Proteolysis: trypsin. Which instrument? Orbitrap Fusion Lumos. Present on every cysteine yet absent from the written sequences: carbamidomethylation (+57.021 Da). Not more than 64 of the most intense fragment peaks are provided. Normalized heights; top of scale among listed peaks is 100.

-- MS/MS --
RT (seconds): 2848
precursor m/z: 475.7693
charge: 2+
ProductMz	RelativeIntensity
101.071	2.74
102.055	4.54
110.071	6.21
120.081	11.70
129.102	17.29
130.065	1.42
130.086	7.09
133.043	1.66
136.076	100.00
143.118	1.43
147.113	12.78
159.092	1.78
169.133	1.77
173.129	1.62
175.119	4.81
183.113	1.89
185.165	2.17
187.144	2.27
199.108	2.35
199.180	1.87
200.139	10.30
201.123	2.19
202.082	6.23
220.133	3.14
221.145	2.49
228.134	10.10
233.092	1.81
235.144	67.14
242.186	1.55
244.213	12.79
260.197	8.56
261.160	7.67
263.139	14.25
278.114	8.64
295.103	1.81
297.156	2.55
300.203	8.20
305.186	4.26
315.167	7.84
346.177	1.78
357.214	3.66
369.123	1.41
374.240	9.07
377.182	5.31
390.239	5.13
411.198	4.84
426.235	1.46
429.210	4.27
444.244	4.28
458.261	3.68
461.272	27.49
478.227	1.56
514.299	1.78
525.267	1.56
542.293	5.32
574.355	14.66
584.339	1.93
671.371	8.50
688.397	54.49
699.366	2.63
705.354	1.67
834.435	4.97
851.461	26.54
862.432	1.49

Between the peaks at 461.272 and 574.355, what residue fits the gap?
Spacing 113.083 -> leucine or isoleucine (L/I), residue mass 113.084.

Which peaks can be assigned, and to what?
y1 (147.113), y2 (260.197), y3 (374.240), y4 (461.272), y5 (574.355), y6 (688.397), y7 (851.461), y7++ (426.235), b2 (263.139), b3 (377.182), y1-H2O (129.102), y1-NH3 (130.086), y2-H2O (242.186), y3-NH3 (357.214), y4-NH3 (444.244), y6-NH3 (671.371), y7-NH3 (834.435), a2 (235.144), int IS-CO (173.129), int IS-H2O (183.113), int NI-CO (200.139), int IS (201.123), int SN (202.082), int NI (228.134), int YN (278.114), int NIS-H2O (297.156), int NIS (315.167), int NISN (429.210), int YNIS (478.227), Y immonium (136.076)

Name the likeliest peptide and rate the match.
VYNISNLK [secure]

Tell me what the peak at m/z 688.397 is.
At m/z 688.397 the ion is y6, which denotes the last 6 residues (NISNLK), charge 1+.

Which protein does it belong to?
Glutamine cyclotransferase, putative (EHI_174990, C4LZM4), residues 116 to 123.

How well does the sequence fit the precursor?
Theoretical m/z 475.7689; mass error +0.8 ppm.

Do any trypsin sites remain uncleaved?
Zero.